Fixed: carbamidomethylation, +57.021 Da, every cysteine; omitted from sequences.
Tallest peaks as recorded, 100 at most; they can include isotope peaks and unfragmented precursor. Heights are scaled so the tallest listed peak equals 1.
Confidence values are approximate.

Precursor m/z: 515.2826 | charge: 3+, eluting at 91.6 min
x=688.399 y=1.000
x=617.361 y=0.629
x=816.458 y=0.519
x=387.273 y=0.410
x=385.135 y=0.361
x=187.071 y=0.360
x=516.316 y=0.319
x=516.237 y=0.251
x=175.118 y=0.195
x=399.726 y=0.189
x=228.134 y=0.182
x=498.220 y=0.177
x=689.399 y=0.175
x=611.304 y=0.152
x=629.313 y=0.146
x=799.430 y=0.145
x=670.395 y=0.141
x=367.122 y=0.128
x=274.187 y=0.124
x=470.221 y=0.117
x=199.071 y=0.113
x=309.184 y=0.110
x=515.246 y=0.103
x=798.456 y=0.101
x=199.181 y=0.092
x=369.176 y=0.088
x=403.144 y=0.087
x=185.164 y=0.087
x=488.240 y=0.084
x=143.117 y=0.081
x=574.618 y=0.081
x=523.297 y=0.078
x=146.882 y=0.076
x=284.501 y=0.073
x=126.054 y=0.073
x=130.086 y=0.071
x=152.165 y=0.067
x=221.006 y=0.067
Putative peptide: ESEGLIVQATELVR (confident)
Modifications: none | Precursor mass error: +0.4 ppm | Intensity explained: 70% | Protein match: Ribonuclease J2 (rnjB, O31760) | Residues: 496-509 | Neutral mass: 1542.826 Da
What each peak is:
  175.12 y1
  187.07 internal EG
  199.07 b2-H2O
  228.13 internal VQ
  274.19 y2
  309.18 y5²⁺
  385.14 b4-H2O
  387.27 y3
  399.73 y7-H2O²⁺
  403.14 b4
  498.22 b5-H2O
  611.30 b6-H2O
  617.36 y5
  629.31 b6
  688.40 y6
  689.40 y6 13C
  799.43 y7-NH3
  816.46 y7

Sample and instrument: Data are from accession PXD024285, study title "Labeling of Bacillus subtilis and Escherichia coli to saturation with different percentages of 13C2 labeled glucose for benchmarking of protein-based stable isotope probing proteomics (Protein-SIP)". Organisms in this study: Escherichia coli and Bacillus subtilis subsp. subtilis 6051-HGW. Experimental condition: strain: ATCC 6051; material: cells; medium: Bacillus minimal medium with glucose; treatment: glucose-2-13C labeling; dose: 0% 13C2 glucose (natural abundance). Proteolysis: trypsin. These are HCD spectra acquired on Q Exactive Plus.